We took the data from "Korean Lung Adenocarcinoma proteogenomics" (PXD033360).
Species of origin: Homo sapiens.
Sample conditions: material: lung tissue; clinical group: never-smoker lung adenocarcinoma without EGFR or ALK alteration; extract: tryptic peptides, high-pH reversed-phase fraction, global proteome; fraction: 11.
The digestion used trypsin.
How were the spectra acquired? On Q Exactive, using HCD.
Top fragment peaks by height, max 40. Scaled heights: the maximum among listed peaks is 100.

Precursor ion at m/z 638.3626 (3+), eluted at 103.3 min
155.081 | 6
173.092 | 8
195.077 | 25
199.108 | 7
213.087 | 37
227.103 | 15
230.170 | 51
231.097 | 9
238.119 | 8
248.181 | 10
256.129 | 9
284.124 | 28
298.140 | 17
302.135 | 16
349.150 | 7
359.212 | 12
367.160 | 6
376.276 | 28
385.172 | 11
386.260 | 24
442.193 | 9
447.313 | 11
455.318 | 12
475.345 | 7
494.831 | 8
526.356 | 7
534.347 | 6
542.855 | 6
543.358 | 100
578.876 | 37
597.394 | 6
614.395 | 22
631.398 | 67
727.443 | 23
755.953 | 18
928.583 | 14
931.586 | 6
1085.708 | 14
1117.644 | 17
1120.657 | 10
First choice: [+42.0106]-STATGPEAAPK[+229.1629]PSAK[+229.1629]
Confidence: 0.99
Modifications: acetylation on the N-terminus, a TMT 6/10/11-plex tag on K11 and a TMT 6/10/11-plex tag on K15; Formula: C78[13C]8H143N19[15N]2O27; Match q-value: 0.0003; Protein: Epidermal growth factor receptor kinase substrate 8-like protein 1 (EPS8L1, Q8TE68); Protein positions: 2-16
What each peak is:
155.081 → int(GP)
173.092 → int(TA)
199.108 → int(PE-CO)
213.087 → b2-H2O
227.103 → int(PE)
230.170 → cleaved tag
231.097 → b2
238.119 → int(TGP-H2O)
256.129 → int(TGP)
284.124 → b3-H2O
298.140 → int(PEA)
302.135 → b3
376.276 → y1
385.172 → b4-H2O
442.193 → b5-H2O
447.313 → y2
455.318 → int(PK[+229.1629])
494.831 → y5++
526.356 → int(APK[+229.1629])
534.347 → y3
543.358 → y6++
578.876 → y7++
597.394 → int(AAPK[+229.1629])
614.395 → y8++
631.398 → y4
727.443 → y10++
755.953 → y11++
1085.708 → y6